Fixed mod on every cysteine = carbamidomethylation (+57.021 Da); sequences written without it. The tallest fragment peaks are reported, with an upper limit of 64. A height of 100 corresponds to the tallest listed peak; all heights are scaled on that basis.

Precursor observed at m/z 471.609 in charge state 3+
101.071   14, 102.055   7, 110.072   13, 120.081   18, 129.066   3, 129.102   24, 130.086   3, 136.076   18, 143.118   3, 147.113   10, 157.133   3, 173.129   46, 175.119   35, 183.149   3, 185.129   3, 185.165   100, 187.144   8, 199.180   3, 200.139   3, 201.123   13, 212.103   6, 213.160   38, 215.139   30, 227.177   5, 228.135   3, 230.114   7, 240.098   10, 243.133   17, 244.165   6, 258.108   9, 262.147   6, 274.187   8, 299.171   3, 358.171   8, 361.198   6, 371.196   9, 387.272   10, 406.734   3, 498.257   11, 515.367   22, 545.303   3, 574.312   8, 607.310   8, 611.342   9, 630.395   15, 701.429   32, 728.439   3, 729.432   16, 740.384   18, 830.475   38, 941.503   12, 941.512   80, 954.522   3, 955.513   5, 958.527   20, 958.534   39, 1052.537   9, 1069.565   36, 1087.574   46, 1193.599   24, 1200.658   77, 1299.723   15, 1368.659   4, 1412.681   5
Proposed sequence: LVLEQEADKLVR [99%]
Calculated monoisotopic mass: 1411.8035 Da
Share of listed intensity explained: 59%
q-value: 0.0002
Organism: Sordaria macrospora
Neutral mass: 1411.805 Da
Explained peaks: 185.165 (a_2), 1200.658 (y_10), 1087.574 (y_9), 958.534 (y_8), 213.160 (b_2), 830.475 (y_7), 1069.565 (y_9-H2O), 175.119 (y_1), 701.429 (y_6), 215.139 (int. LE-CO), 515.367 (y_4), 243.133 (int. LE), 630.395 (y_5), 1299.723 (y_11), 101.071 (immonium Q), 941.503 (y_8-NH3), 240.098 (int. EQ-H2O), 387.272 (y_3), 611.342 (b_11-NH3 2+), 258.108 (int. EQ), 371.196 (int. LEQ), 274.187 (y_2), 102.055 (immonium E), 230.114 (int. EQ-CO), 406.734 (y_7-H2O 2+)

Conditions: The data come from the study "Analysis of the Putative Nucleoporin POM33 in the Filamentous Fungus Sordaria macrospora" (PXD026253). The sample under study is from Sordaria macrospora. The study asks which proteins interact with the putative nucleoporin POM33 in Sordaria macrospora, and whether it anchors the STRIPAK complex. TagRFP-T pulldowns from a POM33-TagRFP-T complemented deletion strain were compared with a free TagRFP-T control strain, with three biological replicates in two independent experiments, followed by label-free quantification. Conditions of this sample: material: mycelium; medium: biomalt maize medium (BMM), liquid; time: 3 days growth; extract: anti-TagRFP-T pulldown, in-gel tryptic digest. Protease: trypsin. Recorded on Q Exactive HF. The software merged each recognised isotope cluster into one peak at charge 1.